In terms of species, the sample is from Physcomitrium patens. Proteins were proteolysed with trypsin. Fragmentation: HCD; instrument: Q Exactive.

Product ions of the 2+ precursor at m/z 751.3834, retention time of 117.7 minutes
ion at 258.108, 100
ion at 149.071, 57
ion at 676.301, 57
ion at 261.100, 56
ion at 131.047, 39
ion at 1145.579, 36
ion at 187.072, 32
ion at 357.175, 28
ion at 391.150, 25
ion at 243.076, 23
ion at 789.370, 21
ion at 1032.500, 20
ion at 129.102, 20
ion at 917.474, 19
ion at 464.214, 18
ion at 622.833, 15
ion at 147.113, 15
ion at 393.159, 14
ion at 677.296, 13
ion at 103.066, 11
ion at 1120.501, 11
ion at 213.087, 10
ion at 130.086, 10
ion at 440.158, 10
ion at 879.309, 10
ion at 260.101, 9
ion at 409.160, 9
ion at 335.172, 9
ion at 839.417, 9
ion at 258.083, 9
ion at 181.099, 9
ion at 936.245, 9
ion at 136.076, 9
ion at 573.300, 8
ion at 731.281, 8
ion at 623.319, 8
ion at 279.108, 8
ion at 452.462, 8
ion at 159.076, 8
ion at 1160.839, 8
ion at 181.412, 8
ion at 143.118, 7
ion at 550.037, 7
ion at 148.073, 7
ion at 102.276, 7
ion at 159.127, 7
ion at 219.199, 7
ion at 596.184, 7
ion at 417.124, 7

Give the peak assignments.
{"258.11": "b3", "676.30": "y6", "1145.58": "y10", "187.07": "b2", "357.18": "b4", "789.37": "y7", "1032.50": "y9", "129.10": "y1-H2O", "917.47": "y8", "464.21": "y4", "622.83": "y11(2+)", "147.11": "y1", "213.09": "internal-PD", "130.09": "y1-NH3", "335.17": "y3", "573.30": "y10(2+)", "159.08": "a2"}

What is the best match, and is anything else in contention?
DAAVLDKIPDEGMK [99%]